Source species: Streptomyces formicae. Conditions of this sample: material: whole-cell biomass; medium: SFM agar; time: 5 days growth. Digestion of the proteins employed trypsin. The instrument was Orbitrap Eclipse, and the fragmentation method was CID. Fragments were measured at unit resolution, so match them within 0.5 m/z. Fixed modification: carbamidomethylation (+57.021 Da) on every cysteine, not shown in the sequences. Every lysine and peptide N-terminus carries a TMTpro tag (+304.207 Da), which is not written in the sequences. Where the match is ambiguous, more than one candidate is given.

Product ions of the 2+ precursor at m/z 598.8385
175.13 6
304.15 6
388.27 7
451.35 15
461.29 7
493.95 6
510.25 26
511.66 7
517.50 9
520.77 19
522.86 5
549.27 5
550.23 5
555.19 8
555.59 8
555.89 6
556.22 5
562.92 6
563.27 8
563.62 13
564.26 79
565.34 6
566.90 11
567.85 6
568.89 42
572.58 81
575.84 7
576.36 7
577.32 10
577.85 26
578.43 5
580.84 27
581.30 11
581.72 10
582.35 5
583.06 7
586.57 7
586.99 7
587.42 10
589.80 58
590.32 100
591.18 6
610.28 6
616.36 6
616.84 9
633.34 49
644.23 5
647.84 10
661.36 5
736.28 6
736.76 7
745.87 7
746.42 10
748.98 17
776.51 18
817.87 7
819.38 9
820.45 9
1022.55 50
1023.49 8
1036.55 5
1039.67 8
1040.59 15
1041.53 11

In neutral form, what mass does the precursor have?
By the relation M = (m/z − 1.00728) × 2, M is 1195.662 Da.

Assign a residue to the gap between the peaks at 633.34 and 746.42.
The residue matching the gap of 113.08 is leucine or isoleucine (L/I), residue mass 113.08.

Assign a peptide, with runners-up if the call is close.
RGDIFER
Probability correct: 0.90
Alternative assignments: none found

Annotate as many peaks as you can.
- 175.13: y1
- 304.15: y2
- 451.35: y3
- 461.29: b1
- 564.26: y4
- 565.34: y4 iso1
- 589.80: p-H2O 2+
- 616.36: b3-NH3
- 633.34: b3
- 661.36: y5-H2O
- 736.28: y6
- 746.42: b4
- 1022.55: b6
- 1023.49: b6 iso1

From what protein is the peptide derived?
Precorrin-6A synthase (KY5_7945, A0A291QNA1), residues 94 to 100.

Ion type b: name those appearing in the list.
b1, b3, b4 and b6.

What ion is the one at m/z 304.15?
The ion y2 gives the peak at m/z 304.15; it corresponds to the last 2 residues (ER), charge 1+.